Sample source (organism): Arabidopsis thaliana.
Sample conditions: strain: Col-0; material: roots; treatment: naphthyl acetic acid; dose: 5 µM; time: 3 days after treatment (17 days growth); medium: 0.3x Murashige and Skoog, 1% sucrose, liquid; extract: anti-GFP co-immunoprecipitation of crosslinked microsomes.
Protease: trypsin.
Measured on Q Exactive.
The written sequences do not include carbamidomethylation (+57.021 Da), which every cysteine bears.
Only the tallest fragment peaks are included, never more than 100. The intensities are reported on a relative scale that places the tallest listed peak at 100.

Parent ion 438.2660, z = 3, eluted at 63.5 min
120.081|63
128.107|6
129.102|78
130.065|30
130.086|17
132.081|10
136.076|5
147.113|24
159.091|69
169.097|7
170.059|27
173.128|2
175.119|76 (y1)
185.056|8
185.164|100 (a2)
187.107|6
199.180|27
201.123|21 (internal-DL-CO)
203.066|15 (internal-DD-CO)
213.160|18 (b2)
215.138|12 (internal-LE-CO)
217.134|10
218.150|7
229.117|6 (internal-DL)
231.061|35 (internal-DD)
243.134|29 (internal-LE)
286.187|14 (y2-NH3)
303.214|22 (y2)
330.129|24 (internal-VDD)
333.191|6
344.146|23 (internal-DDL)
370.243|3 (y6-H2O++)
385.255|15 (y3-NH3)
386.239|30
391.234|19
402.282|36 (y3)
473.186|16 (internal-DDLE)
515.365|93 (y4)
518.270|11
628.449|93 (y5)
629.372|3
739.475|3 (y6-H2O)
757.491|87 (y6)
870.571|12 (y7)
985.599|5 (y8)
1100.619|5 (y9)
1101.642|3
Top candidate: LVDDLEILVKR (99%)
Calculated monoisotopic mass: 1311.7762 Da; Share of listed intensity explained: 62%; Cleavages seen: 9 of 10; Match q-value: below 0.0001; Neutral mass: 1311.776 Da; Stretches of unproven order: L1-V2